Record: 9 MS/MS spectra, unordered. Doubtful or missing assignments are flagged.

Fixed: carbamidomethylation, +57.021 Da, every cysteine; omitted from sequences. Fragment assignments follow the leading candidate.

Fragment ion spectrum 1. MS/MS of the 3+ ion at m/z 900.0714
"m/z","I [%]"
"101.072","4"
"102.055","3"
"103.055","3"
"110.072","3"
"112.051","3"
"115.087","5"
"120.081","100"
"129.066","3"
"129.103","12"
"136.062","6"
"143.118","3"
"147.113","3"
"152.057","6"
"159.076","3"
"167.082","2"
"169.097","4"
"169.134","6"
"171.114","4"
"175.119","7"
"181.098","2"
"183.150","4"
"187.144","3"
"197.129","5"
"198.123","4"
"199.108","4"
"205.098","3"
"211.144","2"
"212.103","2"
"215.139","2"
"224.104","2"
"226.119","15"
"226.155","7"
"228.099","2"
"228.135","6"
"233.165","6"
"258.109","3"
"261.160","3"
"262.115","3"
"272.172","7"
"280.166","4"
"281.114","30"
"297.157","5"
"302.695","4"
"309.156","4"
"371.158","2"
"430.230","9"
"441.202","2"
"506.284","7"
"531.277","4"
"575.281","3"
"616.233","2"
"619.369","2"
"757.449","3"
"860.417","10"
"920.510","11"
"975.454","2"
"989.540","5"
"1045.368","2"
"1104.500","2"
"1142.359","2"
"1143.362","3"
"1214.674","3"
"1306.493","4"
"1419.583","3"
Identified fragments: 175.119 [y(1) +R], 575.281 [y(5)], 860.417 [y(8) +PTS], 975.454 [y(9) +D], 1104.500 [y(10) +E], 101.072 [a(1)], 441.202 [int. DEPV], 102.055 [immonium E], 120.081 [immonium F]
Peptide candidates:
1. QRT(ph)FEEILGDEPVEDPTSPSTDR [low]
Observed mass: 2697.192 Da

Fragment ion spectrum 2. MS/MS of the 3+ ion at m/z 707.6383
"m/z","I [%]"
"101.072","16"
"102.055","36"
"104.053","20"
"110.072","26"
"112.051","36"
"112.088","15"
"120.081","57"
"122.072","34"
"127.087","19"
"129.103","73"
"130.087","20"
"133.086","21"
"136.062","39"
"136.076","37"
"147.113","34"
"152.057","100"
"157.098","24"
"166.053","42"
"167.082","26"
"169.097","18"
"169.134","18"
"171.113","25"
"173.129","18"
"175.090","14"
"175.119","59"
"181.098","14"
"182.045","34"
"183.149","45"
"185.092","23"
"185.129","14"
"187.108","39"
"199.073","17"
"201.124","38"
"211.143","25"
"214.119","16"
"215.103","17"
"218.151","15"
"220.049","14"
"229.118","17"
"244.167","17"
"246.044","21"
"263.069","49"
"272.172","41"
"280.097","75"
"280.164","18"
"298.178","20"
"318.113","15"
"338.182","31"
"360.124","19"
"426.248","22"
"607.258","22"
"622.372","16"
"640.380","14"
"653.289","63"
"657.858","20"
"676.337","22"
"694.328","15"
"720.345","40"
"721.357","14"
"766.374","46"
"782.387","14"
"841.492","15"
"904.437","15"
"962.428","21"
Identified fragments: 175.119 [y(1) +R], 338.182 [y(2) +Y], 653.289 [y(5) +GEE], 766.374 [y(6) +L], 157.098 [b(2) +VG], 214.119 [b(3) +G], 962.428 [y(17)-H3PO4²⁺], 129.103 [a(2)], 102.055 [immonium E], 104.053 [immonium M], 112.088 [immonium R-NH3], 136.076 [immonium Y]
Peptide candidates:
1. VGGMDNRSEES(ph)ILGEEYR [low]
2. VGGMDNRS(ph)EESILGEEYR [very low]
Too few site-determining ions to place the modification firmly.
Observed mass: 2119.893 Da

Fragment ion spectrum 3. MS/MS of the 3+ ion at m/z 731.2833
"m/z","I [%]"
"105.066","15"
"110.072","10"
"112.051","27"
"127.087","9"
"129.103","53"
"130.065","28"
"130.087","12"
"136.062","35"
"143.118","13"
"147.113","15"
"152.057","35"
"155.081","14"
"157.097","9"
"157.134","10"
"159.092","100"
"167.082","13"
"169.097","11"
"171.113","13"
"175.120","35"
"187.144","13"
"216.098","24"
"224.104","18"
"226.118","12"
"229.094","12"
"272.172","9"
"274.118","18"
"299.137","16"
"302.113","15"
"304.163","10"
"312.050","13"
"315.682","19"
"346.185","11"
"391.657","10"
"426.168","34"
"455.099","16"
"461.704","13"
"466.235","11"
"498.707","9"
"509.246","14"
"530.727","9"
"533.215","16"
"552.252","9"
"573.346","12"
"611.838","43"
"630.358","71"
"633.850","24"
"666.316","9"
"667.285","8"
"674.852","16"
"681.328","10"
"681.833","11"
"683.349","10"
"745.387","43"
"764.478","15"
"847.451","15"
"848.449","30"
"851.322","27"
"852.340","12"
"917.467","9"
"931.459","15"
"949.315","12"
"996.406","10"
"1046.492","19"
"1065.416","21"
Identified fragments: 147.113 [y(1) +K], 630.358 [y(6)], 315.682 [y(6)²⁺], 745.387 [y(7) +D], 931.459 [y(8) +W], 466.235 [y(8)²⁺], 1046.492 [y(9) +D], 129.103 [y(1)-H2O], 130.087 [y(1)-NH3], 167.082 [b(2)-H3PO4], 224.104 [b(3)-H3PO4], 552.252 [b(6)-H3PO4], 667.285 [b(7)-H3PO4], 949.315 [b(9)-H3PO4], 299.137 [int. PSN], 159.092 [immonium W]
Peptide candidates:
1. S(ph)PGRGDDS(ph)DVDWDGPSNKK [high]
Elemental formula: C83H128N26O40P2
Observed mass: 2190.828 Da

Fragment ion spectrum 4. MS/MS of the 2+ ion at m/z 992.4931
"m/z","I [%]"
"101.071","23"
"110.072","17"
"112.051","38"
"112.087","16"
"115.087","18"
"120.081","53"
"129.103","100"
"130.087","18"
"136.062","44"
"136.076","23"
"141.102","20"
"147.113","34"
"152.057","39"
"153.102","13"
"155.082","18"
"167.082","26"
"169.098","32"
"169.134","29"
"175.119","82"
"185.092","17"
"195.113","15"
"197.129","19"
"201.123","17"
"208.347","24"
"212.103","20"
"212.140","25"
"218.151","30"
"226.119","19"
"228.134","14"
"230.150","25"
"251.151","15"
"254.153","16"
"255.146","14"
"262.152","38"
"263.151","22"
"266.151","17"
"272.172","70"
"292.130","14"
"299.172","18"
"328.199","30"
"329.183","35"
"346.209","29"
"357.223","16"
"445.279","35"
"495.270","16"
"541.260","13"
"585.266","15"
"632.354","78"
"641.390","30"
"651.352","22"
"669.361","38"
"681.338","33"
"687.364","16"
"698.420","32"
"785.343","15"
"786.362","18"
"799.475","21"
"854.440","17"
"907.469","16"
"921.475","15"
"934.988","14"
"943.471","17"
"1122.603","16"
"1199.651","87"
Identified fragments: 147.113 [y(1) +K], 218.151 [y(2) +A], 346.209 [y(3) +Q], 445.279 [y(4) +V], 641.390 [y(6) +PV], 698.420 [y(7) +G], 799.475 [y(8) +T], 1199.651 [y(12)], 230.150 [b(2) +KT], 785.343 [b(7)], 129.103 [y(1)-H2O], 130.087 [y(1)-NH3], 201.123 [y(2)-NH3], 328.199 [y(3)-H2O], 329.183 [y(3)-NH3], 212.140 [b(2)-H2O], 299.172 [b(3)-H3PO4], 687.364 [b(7)-H3PO4], 101.071 [immonium Q]
Peptide candidates:
1. KTS(ph)TSSLPATMTGPVVQAK [low]
2. KTSTS(ph)SLPATMTGPVVQAK [very low]
3. KTSTSS(ph)LPATMTGPVVQAK [very low]
4. KTST(ph)SSLPATMTGPVVQAK [very low]
Too few site-determining ions to place the modification firmly.
Observed mass: 1982.972 Da

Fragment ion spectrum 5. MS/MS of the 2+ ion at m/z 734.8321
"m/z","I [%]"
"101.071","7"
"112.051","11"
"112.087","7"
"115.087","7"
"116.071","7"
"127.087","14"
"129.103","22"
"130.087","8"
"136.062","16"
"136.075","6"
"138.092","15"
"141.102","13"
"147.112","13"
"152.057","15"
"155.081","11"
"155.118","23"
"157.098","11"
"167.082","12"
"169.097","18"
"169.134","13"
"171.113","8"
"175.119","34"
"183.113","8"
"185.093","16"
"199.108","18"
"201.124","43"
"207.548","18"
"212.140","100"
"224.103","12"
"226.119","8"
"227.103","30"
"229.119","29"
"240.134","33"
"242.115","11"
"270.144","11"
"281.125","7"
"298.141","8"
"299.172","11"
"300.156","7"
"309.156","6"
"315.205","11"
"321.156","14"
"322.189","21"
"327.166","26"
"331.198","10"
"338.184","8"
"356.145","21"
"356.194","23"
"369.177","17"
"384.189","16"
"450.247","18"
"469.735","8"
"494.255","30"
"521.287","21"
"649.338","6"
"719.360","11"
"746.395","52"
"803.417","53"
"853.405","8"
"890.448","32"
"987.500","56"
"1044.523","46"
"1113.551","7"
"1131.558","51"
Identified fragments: 175.119 [y(1) +R], 322.189 [y(2) +F], 450.247 [y(3) +Q], 521.287 [y(4) +A], 649.338 [y(5) +Q], 746.395 [y(6) +P], 803.417 [y(7) +G], 890.448 [y(8) +S], 987.500 [y(9) +P], 494.255 [y(9)²⁺], 1044.523 [y(10) +G], 1131.558 [y(11) +S], 1113.551 [y(11)-H2O], 240.134 [b(3)-H3PO4], 327.166 [b(4)-H3PO4], 384.189 [b(5)-H3PO4], 127.087 [int. GP-CO], 155.081 [int. GP], 157.098 [int. PS-CO], 167.082 [int. PS-H2O], 183.113 [int. IS-H2O], 185.093 [int. PS], 201.124 [int. IS], 224.103 [int. SGP-H2O], 226.119 [int. PQ], 242.115 [int. SGP], 101.071 [immonium Q], 112.087 [immonium R-NH3]
Peptide candidates:
1. GS(ph)ISGPSGPQAQFR [fairly high]
Elemental formula: C59H94N19O23P
Observed mass: 1467.650 Da

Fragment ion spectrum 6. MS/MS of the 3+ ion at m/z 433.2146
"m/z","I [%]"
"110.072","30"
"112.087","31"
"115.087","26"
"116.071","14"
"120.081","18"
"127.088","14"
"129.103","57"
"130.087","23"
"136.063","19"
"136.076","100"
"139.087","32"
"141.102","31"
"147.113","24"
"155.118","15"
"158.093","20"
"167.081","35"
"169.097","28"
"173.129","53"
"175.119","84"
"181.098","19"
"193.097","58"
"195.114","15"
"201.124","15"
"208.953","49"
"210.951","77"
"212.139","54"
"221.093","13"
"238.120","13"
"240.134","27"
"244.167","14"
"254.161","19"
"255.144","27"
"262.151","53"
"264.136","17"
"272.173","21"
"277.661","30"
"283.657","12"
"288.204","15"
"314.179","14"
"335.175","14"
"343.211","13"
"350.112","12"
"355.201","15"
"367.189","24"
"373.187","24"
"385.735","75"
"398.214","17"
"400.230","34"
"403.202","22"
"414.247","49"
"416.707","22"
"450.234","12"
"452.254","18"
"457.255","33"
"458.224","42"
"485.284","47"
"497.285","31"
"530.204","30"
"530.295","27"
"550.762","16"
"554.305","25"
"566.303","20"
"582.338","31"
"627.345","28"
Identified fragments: 175.119 [y(1) +R], 272.173 [y(2) +P], 343.211 [y(3) +A], 414.247 [y(4) +A], 485.284 [y(5) +A], 582.338 [y(6) +P], 169.097 [b(2) +AP], 350.112 [b(3) +T(ph)], 158.093 [y(1)-NH3], 254.161 [y(2)-H2O], 255.144 [y(2)-NH3], 450.234 [b(5)-H3PO4], 530.204 [b(5)-H2O], 141.102 [a(2)], 240.134 [int. APA], 112.087 [immonium R-NH3]
Peptide candidates:
1. APT(ph)PTPAPAAAPR [low]
2. APTPT(ph)PAPAAAPR [low]
Too few site-determining ions to place the modification firmly.
Observed mass: 1296.622 Da

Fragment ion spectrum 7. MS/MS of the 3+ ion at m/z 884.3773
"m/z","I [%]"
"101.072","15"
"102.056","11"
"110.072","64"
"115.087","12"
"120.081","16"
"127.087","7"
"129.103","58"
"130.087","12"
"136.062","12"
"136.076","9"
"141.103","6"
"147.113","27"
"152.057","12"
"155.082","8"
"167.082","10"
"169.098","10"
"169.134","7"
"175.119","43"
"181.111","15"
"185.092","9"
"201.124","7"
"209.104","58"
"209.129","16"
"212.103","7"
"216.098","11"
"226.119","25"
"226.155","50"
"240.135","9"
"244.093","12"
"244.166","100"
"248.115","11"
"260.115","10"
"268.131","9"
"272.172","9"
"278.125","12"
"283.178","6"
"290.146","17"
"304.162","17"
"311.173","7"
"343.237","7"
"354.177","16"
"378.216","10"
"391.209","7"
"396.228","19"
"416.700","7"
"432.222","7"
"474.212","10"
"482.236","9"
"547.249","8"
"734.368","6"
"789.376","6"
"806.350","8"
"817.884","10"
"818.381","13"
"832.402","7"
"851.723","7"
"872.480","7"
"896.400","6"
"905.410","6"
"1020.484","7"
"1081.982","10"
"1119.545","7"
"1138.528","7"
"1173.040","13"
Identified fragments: 175.119 [y(1) +R], 304.162 [y(2) +E], 547.249 [y(4) +NE], 832.402 [y(6) +RE], 416.700 [y(6)²⁺], 896.400 [y(15)²⁺], 1081.982 [y(19)²⁺], 1138.528 [y(20)²⁺ +I], 209.104 [b(2) +HA], 474.212 [b(9)²⁺], 1173.040 [y(21)-H3PO4²⁺], 278.125 [b(3)-H3PO4], 391.209 [b(4)-H3PO4], 268.131 [b(6)-H3PO4²⁺], 181.111 [a(2)], 851.723 [precursor-H3PO4³⁺], 101.072 [immonium Q], 102.056 [immonium E], 110.072 [immonium H]
Peptide candidates:
1. HAS(ph)IGSVQSISPTEDDDRENEER [fairly high]
Elemental formula: C102H164N33O48P
Observed mass: 2650.110 Da

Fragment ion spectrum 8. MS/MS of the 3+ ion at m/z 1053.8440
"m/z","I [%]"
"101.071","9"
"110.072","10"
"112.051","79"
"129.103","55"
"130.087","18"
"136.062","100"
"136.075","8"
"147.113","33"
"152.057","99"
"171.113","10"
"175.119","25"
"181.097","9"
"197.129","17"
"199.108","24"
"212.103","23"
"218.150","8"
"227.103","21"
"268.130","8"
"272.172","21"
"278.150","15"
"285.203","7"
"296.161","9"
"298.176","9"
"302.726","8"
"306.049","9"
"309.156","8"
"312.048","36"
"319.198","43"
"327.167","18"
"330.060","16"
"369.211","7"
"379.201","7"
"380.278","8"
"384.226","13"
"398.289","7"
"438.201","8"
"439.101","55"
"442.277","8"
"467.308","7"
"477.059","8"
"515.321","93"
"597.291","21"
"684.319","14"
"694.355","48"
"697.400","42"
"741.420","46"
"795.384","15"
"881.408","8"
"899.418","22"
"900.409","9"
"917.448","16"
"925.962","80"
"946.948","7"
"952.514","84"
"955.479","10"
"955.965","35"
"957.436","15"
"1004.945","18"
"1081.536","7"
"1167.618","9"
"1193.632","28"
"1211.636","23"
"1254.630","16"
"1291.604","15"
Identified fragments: 147.113 [y(1) +K], 218.150 [y(2) +A], 319.198 [y(3) +T], 515.321 [y(5) +PV], 741.420 [y(7) +PE], 952.514 [y(9) +PN], 1167.618 [y(11) +SQ], 1254.630 [y(12) +S], 925.962 [y(18)²⁺], 285.203 [b(2) +RK], 398.289 [b(3) +L], 795.384 [b(6) +S(ph)TE], 129.103 [y(1)-H2O], 130.087 [y(1)-NH3], 917.448 [y(18)-NH3²⁺], 380.278 [b(3)-H2O], 467.308 [b(4)-H3PO4], 697.400 [b(6)-H3PO4], 438.201 [b(7)-NH3²⁺], 1211.636 [b(11)-H3PO4], 1291.604 [b(11)-H2O], 278.150 [int. TPP-H2O], 296.161 [int. TPP], 298.176 [int. PVT], 309.156 [int. PNP], 327.167 [int. PTQ], 597.291 [int. PPTTAE], 101.071 [immonium Q]
Peptide candidates:
1. RKLS(ph)TEPTQSTPPTTAESSQPNPEPVTAK [low]
2. RKLST(ph)EPTQSTPPTTAESSQPNPEPVTAK [very low]
Too few site-determining ions to place the modification firmly.
Observed mass: 3158.510 Da

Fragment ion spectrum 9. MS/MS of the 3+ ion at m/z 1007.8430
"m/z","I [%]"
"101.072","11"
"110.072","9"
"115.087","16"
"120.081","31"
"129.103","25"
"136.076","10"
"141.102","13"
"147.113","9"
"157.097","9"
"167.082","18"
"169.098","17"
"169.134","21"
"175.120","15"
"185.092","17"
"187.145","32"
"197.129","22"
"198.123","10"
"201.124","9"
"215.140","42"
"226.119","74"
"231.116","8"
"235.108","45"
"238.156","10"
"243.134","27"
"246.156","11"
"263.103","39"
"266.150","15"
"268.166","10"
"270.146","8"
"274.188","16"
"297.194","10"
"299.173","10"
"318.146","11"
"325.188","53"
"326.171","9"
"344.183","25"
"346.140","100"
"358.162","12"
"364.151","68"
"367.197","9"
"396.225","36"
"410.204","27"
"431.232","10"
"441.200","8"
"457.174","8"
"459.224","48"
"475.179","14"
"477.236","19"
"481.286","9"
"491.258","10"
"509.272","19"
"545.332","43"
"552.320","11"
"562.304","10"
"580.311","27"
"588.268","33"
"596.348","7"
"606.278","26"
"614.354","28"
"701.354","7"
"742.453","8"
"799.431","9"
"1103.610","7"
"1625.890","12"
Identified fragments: 147.113 [y(1) +K], 545.332 [y(5)], 263.103 [b(2) +DF], 364.151 [b(3) +T], 477.236 [b(4) +I], 606.278 [b(5) +E], 129.103 [y(1)-H2O], 614.354 [y(6)-H3PO4], 742.453 [y(7)-H3PO4], 1625.890 [y(16)-H3PO4], 346.140 [b(3)-H2O], 459.224 [b(4)-H2O], 588.268 [b(5)-H2O], 701.354 [b(6)-H2O], 235.108 [a(2)], 268.166 [int. VAP], 270.146 [int. APT], 299.173 [int. QVA], 325.188 [int. PQV], 326.171 [int. TIE-H2O], 344.183 [int. TIE], 396.225 [int. PQVA], 410.204 [int. PSPQ], 509.272 [int. PSPQV], 580.311 [int. PSPQVA], 101.072 [immonium Q], 120.081 [immonium F]
Peptide candidates:
1. DFTIEIPSPQVAPTTNGVNTVKS(ph)PSTLK [fairly high]
Elemental formula: C130H214N33O47P
Observed mass: 3020.507 Da

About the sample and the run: The sample originates from Neurospora crassa. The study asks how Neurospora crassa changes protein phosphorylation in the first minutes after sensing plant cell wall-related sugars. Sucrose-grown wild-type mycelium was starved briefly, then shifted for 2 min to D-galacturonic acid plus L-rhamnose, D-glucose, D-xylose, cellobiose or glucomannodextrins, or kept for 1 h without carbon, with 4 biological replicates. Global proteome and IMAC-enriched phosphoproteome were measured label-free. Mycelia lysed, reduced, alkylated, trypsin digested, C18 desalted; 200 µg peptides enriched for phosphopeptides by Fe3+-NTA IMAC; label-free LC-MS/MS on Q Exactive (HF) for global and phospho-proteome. Digest: trypsin.